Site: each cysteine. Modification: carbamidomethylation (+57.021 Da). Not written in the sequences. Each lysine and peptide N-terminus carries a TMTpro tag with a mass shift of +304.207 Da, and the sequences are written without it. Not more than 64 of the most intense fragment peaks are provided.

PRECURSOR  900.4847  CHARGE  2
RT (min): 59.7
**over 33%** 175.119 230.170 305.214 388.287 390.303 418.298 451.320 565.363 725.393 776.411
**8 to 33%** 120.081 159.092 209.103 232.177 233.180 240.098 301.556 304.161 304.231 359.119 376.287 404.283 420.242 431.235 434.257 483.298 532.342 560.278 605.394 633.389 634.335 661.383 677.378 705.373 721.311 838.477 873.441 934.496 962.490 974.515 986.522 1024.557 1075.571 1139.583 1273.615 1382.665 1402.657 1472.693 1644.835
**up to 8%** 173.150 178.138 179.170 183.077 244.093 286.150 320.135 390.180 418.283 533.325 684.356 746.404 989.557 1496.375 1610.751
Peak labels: 451.320: y1; 565.363: y2; 725.393: y3; 838.477: y4; 1024.557: y5; 1139.583: y6; 1382.665: y8; 418.298: b1; 532.342: b2; 661.383: b3; 776.411: b4; 962.490: b5; 1075.571: b6; 390.303: a1; 633.389: a3; 934.496: a5; 244.093: int NE; 359.119: int NED; 159.092: Imm-W; 305.214: intact tag
Ranked matches:
1) INEDWLCNK 99%
Modifications: only the fixed ones; Chemical formula: C67[13C]14H128N16[15N]4O23S; Calculated mass: 1798.9533 Da; Share of listed intensity explained: 54%; Bond coverage: 8 of 8; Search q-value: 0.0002; Protein match: RNA-binding protein 10 (Rbm10, P70501); Location: 136-144; Taxon: Rattus norvegicus; Observed mass: 1798.955 Da; Stretches of unproven order: none

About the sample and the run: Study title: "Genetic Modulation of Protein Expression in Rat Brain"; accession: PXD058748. The sample comes from Rattus norvegicus. Sample conditions: material: whole brain. The enzyme used for digestion was trypsin. MS instrument: Orbitrap Fusion | fragmentation: HCD.